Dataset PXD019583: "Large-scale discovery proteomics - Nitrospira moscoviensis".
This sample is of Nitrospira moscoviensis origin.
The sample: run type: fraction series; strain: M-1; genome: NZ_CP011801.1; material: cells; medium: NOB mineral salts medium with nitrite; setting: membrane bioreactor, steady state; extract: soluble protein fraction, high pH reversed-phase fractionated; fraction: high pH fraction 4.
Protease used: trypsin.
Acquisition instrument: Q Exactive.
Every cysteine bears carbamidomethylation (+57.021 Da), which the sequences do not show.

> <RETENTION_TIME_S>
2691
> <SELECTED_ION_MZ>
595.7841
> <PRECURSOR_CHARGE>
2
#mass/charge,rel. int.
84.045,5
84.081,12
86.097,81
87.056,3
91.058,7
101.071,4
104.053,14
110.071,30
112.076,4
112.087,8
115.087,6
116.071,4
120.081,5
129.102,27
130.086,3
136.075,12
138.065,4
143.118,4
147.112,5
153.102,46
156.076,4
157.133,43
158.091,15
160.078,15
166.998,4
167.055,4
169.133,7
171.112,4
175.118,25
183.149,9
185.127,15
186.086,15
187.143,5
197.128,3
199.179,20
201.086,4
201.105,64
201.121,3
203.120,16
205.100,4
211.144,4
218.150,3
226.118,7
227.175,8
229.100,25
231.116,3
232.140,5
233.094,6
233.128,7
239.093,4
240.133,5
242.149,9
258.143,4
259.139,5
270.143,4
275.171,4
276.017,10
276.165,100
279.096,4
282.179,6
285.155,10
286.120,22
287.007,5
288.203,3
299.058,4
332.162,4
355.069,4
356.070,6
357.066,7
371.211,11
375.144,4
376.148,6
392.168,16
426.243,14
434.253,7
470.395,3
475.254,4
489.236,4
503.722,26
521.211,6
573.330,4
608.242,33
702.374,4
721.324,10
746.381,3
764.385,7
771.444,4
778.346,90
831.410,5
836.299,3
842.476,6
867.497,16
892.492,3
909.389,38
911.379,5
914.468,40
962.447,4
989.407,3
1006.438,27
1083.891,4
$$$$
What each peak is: 175.118 -> y1+ +R, 392.168 -> y3+ +GC, 521.211 -> y4+ +E, 608.242 -> y5+ +S, 721.324 -> y6+ +L, 778.346 -> y7+ +G, 909.389 -> y8+ +M, 1006.438 -> y9+ +P, 503.722 -> y9++, 185.127 -> b2+ +AL, 282.179 -> b3+ +P, 158.091 -> y1-NH3+, 375.144 -> y3-NH3+, 989.407 -> y9-NH3+, 157.133 -> a2+, 240.133 -> internal-GLS-H2O, 258.143 -> internal-GLS, 286.120 -> internal-PMG, 84.045 -> imm. E-H2O, 86.097 -> imm. L/I, 104.053 -> imm. M, 112.087 -> imm. R-NH3
Suggested sequence: ALPMGLSEGCR, probability 99%
PTMs: only the fixed ones
Formula: C48H83N15O16S2
Mass error: -4.0 ppm
Intensity explained: 39%
Protein: Oxidoreductase domain protein (NITMOv2_3407, A0A0K2GG17)
Position in protein: 379-389
Taxon: Nitrospira moscoviensis
Observed mass: 1189.554 Da
Residues the ladder does not order: A1-L2, G9-C10